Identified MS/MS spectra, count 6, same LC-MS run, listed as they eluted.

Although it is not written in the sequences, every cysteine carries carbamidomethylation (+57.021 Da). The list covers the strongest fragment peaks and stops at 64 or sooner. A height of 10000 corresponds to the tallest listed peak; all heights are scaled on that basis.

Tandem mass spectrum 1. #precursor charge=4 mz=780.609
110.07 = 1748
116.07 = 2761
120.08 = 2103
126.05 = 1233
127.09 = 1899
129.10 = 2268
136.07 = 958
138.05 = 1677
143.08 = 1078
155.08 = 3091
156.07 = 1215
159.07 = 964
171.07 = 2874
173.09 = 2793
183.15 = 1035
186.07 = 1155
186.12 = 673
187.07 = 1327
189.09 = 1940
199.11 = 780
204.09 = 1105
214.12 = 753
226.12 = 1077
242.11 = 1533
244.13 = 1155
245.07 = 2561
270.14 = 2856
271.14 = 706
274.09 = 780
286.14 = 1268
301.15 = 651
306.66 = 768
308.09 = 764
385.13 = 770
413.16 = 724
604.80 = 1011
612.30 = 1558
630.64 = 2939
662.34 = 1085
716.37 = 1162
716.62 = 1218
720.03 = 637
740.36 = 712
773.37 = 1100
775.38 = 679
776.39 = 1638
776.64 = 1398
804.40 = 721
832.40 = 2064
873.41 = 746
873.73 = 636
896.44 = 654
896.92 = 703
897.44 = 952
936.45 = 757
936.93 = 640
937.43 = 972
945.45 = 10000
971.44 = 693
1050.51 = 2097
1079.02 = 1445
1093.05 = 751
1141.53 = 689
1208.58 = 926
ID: EDVSAGEDCGPLPEGGPEPRSDGAKPGPREG (confidence 90%)
Chemical formula: C127H199N39O51S
Matched peaks:
y19++ 945.45
y19+++ 630.64
b2 245.07
y21++ 1050.51
y17++ 832.40
y6 612.30
y22++ 1079.02
y2-H2O 187.07
y13++ 662.34
y12-H2O++ 604.80
y19-NH3++ iso1 937.43
y6++ 306.66
y19-H2O++ 936.45
b4-H2O 413.16
y18++ 896.92
y15++ 775.38
y19-NH3++ 936.93

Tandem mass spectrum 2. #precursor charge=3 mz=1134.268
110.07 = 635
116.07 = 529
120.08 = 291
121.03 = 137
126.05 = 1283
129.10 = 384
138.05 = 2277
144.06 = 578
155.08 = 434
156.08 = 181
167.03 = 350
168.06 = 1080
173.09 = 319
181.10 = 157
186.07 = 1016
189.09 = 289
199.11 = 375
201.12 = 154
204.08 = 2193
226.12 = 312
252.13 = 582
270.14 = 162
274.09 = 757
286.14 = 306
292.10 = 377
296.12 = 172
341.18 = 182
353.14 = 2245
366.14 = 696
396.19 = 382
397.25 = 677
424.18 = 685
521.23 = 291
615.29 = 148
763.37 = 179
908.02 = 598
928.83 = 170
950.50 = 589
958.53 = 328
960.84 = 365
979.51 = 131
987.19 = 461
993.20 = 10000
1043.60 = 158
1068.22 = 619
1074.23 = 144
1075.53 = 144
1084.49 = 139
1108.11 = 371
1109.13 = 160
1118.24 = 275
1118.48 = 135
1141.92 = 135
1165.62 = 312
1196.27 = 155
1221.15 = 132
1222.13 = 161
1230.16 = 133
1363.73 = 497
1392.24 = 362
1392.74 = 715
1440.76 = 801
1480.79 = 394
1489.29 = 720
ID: (-17.03)-QSPGAPPGPGLEDEVATPAAPRPGFPAVPREKPK (confidence 90%)
Chemical formula: C153H238N42O46
Matched peaks:
b4 353.14
y28++ 1440.76
y29++ 1489.29
y27++ iso1 1392.74
b5 424.18
y32+++ 1068.22
y17++ 908.02
int(PPG) 252.13
y26++ 1363.73
y29-NH3++ 1480.79
y1-H2O 129.10
a5 396.19
y21++ 1108.11
y27++ 1392.24
y18++ 958.53
int(PGA) 226.12
y22++ 1165.62
b6 521.23
F immonium 120.08
int(ATPA) 341.18
b3 296.12
int(ATP) 270.14
y20++ 1043.60
y23++ 1230.16
y23-H2O++ 1221.15

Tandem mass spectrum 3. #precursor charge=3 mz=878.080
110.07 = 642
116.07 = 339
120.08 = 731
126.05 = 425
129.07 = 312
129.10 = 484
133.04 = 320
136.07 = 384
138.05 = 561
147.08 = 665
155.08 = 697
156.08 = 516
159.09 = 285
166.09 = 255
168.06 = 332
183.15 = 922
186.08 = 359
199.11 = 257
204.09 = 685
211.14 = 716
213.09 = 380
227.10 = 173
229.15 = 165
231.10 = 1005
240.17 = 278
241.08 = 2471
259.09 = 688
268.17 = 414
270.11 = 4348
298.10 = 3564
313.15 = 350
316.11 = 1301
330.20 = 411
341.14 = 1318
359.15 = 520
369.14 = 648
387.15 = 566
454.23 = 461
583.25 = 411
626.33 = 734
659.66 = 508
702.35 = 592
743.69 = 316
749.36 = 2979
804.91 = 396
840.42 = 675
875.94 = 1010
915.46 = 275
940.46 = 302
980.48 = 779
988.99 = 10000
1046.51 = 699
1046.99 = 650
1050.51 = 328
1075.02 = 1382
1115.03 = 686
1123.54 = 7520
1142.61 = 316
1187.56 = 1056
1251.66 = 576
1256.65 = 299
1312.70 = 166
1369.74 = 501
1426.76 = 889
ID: EEGAPGDPEAALEDNLARIRENHE (confidence 90%)
Chemical formula: C108H170N34O43
Matched peaks:
y17++ 988.99
y20++ 1123.54
int(PGD) 270.11
b3-H2O 298.10
b2-H2O 241.08
y19++ 1075.02
int(APGD) 341.14
b3 316.11
y22++ 1187.56
y15++ 875.94
a2 231.10
y17-NH3++ 980.48
y10++ 626.33
y18++ 1046.51
int(PG) 155.08
b2 259.09
y20-NH3++ 1115.03
y14++ 840.42
b4-H2O 369.14
H immonium 110.07
y10 1251.66
b4 387.15
a4 359.15
y13++ 804.91
int(DP) 213.09
int(GA) 129.07
y16++ 940.46
int(PE-CO) 199.11
int(PE) 227.10

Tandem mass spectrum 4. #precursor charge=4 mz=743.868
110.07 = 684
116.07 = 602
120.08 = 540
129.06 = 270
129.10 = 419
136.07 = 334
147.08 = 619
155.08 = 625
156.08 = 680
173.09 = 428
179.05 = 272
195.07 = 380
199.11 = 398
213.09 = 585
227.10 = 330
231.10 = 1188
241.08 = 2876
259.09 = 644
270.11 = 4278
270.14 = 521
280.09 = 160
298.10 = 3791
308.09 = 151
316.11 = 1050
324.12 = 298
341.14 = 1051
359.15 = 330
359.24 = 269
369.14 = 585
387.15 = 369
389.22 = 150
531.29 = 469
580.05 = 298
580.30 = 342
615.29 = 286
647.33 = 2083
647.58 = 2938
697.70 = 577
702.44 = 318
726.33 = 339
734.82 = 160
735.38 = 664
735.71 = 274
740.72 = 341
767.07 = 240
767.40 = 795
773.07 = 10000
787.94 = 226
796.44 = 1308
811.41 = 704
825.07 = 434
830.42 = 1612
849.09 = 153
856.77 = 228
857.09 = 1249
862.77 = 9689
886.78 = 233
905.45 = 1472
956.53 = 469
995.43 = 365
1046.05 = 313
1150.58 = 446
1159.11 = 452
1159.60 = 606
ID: EEGAPGDPEAALEDNLARIRENHERAL (confidence 90%)
Chemical formula: C123H198N40O46
Matched peaks:
y20+++ 773.07
y23+++ 862.77
int(PGD) 270.11
b3-H2O 298.10
b2-H2O 241.08
y22+++ 830.42
y25+++ 905.45
y13++ 796.44
a2 231.10
int(APGD) 341.14
b3 316.11
y21+++ 811.41
H immonium 110.07
b2 259.09
int(PG) 155.08
int(DP) 213.09
b4-H2O 369.14
y18+++ 697.70
y13+++ 531.29
y20-NH3++ 1150.58
int(PE-CO) 199.11
b4 387.15
y19+++ 740.72
a4 359.15
int(PE) 227.10
y18++ 1046.05
int(GA) 129.06
y3 359.24

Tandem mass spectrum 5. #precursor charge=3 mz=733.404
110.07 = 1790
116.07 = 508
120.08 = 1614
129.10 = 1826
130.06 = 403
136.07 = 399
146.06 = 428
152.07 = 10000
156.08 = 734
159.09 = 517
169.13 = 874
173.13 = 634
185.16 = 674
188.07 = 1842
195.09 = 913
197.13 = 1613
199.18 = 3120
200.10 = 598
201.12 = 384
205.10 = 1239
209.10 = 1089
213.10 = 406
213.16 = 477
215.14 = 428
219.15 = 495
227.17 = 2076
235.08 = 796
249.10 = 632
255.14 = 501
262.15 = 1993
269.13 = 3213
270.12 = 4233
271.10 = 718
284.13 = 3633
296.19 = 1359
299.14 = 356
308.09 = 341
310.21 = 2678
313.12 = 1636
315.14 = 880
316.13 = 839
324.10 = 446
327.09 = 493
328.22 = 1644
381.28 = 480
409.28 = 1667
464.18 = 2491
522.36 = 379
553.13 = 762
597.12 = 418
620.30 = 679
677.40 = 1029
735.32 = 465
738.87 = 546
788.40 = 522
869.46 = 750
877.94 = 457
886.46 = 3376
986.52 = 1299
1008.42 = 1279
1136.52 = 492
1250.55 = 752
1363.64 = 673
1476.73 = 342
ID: IITVPVVLLNKGTDDATADSR (confidence 99%)
Chemical formula: C95H164N26O33
Matched peaks:
y17++ 886.46
a2 199.18
b3-H2O 310.21
b2 227.17
y2 262.15
b4-H2O 409.28
b3 328.22
int(VPV) 296.19
y19++ 986.52
y10 1008.42
y12 1250.55
y6 620.30
y13 1363.64
y14++ 738.87
y15++ 788.40
y11 1136.52
y7 735.32
y17-NH3++ 877.94
int(PVVLL) 522.36
y14 1476.73

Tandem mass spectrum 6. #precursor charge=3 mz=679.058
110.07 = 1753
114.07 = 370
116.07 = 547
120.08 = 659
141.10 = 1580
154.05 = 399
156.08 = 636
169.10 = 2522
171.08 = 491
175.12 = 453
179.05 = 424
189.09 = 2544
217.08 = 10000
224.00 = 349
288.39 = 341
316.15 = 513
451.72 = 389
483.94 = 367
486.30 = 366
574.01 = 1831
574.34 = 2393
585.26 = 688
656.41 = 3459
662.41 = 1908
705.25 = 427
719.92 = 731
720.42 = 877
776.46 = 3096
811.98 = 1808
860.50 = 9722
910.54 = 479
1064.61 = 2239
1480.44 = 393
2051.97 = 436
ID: SEVPAIDLARVLDLGPITR (confidence 99%)
Chemical formula: C90H155N25O28
Matched peaks:
b2 217.08
y16++ 860.50
y6 656.41
y14++ 776.46
a2 189.09
int(PA) 169.10
y16+++ iso1 574.34
y12++ 662.41
y16+++ 574.01
y15++ 811.98
int(PA-CO) 141.10
y13++ iso1 720.42
y13++ 719.92
b3 316.15
y1 175.12
y4 486.30

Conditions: The sample derives from Homo sapiens. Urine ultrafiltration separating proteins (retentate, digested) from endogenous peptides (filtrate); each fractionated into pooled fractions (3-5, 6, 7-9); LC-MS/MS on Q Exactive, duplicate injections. Conditions of this sample: material: urine; clinical group: healthy; extract: endogenous peptide fraction (ultrafiltrate); fraction: fraction 7-9; method: LC-MS/MS, Q Exactive. The technique used to fragment the peptides was HCD.